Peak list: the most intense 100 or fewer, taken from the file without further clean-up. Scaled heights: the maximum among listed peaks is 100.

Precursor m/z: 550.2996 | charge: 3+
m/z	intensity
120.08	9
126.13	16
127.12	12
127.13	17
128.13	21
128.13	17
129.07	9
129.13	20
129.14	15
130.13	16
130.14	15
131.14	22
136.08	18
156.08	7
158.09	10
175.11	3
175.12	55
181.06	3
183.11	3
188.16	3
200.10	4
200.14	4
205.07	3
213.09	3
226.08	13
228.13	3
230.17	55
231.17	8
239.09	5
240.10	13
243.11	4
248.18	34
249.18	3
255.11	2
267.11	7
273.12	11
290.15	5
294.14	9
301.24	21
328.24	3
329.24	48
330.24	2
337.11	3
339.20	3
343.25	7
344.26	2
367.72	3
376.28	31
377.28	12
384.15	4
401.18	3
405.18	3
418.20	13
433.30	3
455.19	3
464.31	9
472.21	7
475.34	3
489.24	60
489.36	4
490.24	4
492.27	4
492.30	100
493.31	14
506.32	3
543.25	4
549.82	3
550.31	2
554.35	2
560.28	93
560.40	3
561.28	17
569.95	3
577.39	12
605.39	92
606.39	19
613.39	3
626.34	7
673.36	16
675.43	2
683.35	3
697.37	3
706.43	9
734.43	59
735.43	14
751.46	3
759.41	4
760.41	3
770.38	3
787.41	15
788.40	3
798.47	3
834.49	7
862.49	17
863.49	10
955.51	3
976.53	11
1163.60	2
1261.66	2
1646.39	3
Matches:
1. [TMT6plex]-VYLEQNLAAQDR (confidence 0.99)
Modifications: a TMT 6/10/11-plex tag on the N-terminus | Elemental formula: C69[13C]4H118N19[15N]O23 | Precursor error: -0.8 ppm | Cleavages seen: 11 of 11 | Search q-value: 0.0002 | Precursor neutral mass: 1647.877 Da | Order not fixed by the main ion series: none
Peaks accounted for: 175.12 y1 +R; 290.15 y2 +D; 418.20 y3 +Q; 489.24 y4 +A; 560.28 y5 +A; 673.36 y6 +L; 787.41 y7 +N; 329.24 b1 +[TMT6plex]-V; 492.30 b2 +Y; 605.39 b3 +L; 734.43 b4 +E; 862.49 b5 +Q; 976.53 b6 +N; 158.09 y1-NH3; 273.12 y2-NH3; 401.18 y3-NH3; 472.21 y4-NH3; 543.25 y5-NH3; 770.38 y7-NH3; 301.24 a1; 464.31 a2; 577.39 a3; 706.43 a4; 834.49 a5; 200.10 int. AQ; 200.14 int. NL-CO; 228.13 int. NL; 243.11 int. QN; 136.08 imm. Y; 230.17 tag ion; 126.13 reporter; 127.12 reporter; 127.13 reporter; 128.13 reporter; 128.13 reporter; 129.13 reporter; 129.14 reporter; 130.13 reporter; 130.14 reporter; 131.14 reporter; 231.17 tag ion iso1; 330.24 b1 iso1; 490.24 y4 iso1; 493.31 b2 iso1; 561.28 y5 iso1; 606.39 b3 iso1; 735.43 b4 iso1; 788.40 y7 iso1; 863.49 b5 iso1

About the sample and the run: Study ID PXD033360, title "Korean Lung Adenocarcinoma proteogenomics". Material from Homo sapiens was analysed. The sample: material: lung tissue; clinical group: never-smoker lung adenocarcinoma without EGFR or ALK alteration; extract: tryptic peptides, high-pH reversed-phase fraction, global proteome; fraction: 16. Proteolysis was carried out with trypsin. Acquired on Q Exactive with HCD.